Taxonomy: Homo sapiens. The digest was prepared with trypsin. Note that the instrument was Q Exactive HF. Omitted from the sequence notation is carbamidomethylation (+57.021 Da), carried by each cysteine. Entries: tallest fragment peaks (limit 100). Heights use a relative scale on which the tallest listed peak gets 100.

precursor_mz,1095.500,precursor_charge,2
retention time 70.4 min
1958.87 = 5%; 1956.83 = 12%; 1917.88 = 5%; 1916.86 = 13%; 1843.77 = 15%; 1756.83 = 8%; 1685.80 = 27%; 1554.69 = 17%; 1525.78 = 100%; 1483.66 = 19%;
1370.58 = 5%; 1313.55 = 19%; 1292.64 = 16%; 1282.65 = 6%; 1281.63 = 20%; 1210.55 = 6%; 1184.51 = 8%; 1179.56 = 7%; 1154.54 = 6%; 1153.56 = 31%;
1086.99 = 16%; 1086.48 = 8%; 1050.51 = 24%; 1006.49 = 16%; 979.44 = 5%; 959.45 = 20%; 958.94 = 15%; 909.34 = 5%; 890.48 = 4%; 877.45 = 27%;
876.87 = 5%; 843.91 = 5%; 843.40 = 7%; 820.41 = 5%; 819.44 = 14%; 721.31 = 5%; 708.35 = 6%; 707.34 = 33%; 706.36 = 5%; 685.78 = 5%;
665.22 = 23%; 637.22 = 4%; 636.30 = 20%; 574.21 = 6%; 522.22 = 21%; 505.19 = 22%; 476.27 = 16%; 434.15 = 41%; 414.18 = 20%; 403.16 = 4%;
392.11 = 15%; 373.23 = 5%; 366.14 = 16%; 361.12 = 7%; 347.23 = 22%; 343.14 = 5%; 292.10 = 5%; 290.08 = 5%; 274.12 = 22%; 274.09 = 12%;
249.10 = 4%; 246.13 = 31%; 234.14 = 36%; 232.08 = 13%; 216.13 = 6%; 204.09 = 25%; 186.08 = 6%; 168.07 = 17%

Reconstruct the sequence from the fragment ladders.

The 2+ precursor at m/z 1095.500 corresponds to a neutral mass of 2188.985 Da.

Stepping through the y ions from the C-terminus, beginning from water plus a proton (19.018):
y2 234.14: +215.12 = a gap that may be K + S (this step gives no order)
y3 347.23: +113.09 = L/I
y4 476.27: +129.04 = E
y5 636.30: +160.03 = C(+57.02)
y6 707.34: +71.04 = A
y7 820.41: +113.07 = L/I
y8 877.45: +57.04 = G
y9 1006.49: +129.04 = E
y10 1153.56: +147.07 = F
y? 1525.78: +372.22 = a gap, not read here
y? 1685.80: +160.02 = C(+57.02)
y? 1756.83: +71.03 = A
y? 1916.86: +160.03 = C(+57.02)
Difference between MH+ and the last y ion: 273.13 = a gap that may be C(+57.02) + L/I (this step gives no order)

The b ions, taken from the N-terminus, build up from a proton (1.007):
b2 274.12: +273.11 = a gap that may be C(+57.02) + L/I, or S + W (this step gives no order)
b3 434.15: +160.03 = C(+57.02)
b4 505.19: +71.04 = A
b5 665.22: +160.03 = C(+57.02)
b7 909.34: +244.12 = a gap that may be F + P, or L/I + M (this step gives no order)
b9 1184.51: +275.17 = a gap that may be F + K (this step gives no order)
b10 1313.55: +129.04 = E
b11 1370.58: +57.03 = G
b12 1483.66: +113.08 = L/I
b13 1554.69: +71.03 = A
b15 1843.77: +289.08 = a gap that may be C(+57.02) + E (this step gives no order)
MH+ minus water minus the last b ion: 328.21 = a gap, not read here

Joining the ladders at b 909.34 and y 1153.56: 128.10 = K

Putting the steps together: [273.11]CAC[244.12]KFEGLACEL[215.12]. This is not a full sequence. L is written for L/I.

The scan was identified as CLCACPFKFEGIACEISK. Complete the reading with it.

273.11 = C[+57.0215]L (calculated 273.115)
244.12 = PF (calculated 244.121)
215.12 = SK (calculated 215.127)
Total: 2188.978 Da calculated, 2188.985 Da from the precursor.

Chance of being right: 0.99
Ions assigned: y(2) 234.14, y(3) 347.23, y(4) 476.27, y(5) 636.30, y(6) 707.34, y(7) 820.41, y(8) 877.45, y(9) 1006.49, y(10) 1153.56, y(11) 1281.63, y(13) 1525.78, y(14) 1685.80, y(14)²⁺ 843.40, y(15) 1756.83, y(16) 1916.86, y(16)²⁺ 958.94, b(2) 274.12, b(3) 434.15, b(4) 505.19, b(5) 665.22, b(7) 909.34, b(9) 1184.51, b(10) 1313.55, b(11) 1370.58, b(11)²⁺ 685.78, b(12) 1483.66, b(13) 1554.69, b(15) 1843.77, b(16) 1956.83, y(2)-H2O 216.13, y(12)-NH3²⁺ 706.36, a(2) 246.13, a(5) 637.22, p-H2O²⁺ 1086.48, p-NH3²⁺ 1086.99, internal CA 232.08, internal CE 290.08, internal ACE 361.12, internal PFK 373.23, internal CAC 392.11, internal CEI 403.16, y(16)²⁺ iso1 959.45